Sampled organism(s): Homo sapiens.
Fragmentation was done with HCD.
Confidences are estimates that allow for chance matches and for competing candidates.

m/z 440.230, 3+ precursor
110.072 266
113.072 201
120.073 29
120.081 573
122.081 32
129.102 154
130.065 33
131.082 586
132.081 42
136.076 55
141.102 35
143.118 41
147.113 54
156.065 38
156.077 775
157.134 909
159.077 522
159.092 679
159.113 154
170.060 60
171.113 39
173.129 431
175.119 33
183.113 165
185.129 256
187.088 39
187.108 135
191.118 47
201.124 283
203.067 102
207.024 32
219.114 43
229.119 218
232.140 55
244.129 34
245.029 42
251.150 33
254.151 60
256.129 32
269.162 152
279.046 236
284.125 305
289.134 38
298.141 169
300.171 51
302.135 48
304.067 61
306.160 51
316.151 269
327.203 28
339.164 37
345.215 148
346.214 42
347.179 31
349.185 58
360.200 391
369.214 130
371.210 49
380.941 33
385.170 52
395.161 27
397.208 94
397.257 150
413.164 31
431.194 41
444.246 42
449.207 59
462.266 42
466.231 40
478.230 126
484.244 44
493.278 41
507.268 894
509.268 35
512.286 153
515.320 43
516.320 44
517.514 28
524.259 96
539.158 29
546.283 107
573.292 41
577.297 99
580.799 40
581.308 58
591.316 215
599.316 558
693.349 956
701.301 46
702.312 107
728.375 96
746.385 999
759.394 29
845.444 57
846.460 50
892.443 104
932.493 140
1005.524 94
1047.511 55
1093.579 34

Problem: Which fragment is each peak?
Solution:
| m/z | ion |
|---|---|
| 156.077 | y(1) |
| 269.162 | y(2) |
| 397.257 | y(3) |
| 512.286 | y(4) |
| 599.316 | y(5) |
| 746.385 | y(6) |
| 845.444 | y(7) |
| 932.493 | y(8) |
| 1047.511 | y(9) |
| 524.259 | y(9)++ |
| 580.799 | y(10)++ |
| 159.077 | b(2) |
| 573.292 | b(6) |
| 251.150 | y(2)-H2O |
| 581.308 | y(5)-H2O |
| 728.375 | y(6)-H2O |
| 254.151 | b(3)-H2O |
| 131.082 | a(2) |
| 284.125 | internal DSV-H2O |
| 298.141 | internal SLD-H2O |
| 302.135 | internal DSV |
| 316.151 | internal SLD |
| 444.246 | internal SDKL |
| 449.207 | internal DSVF |
| 478.230 | internal FSDK |
| 110.072 | imm. H |
| 120.081 | imm. F |

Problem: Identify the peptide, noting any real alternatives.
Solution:
#1 ASLDSVFSDKLH [90%]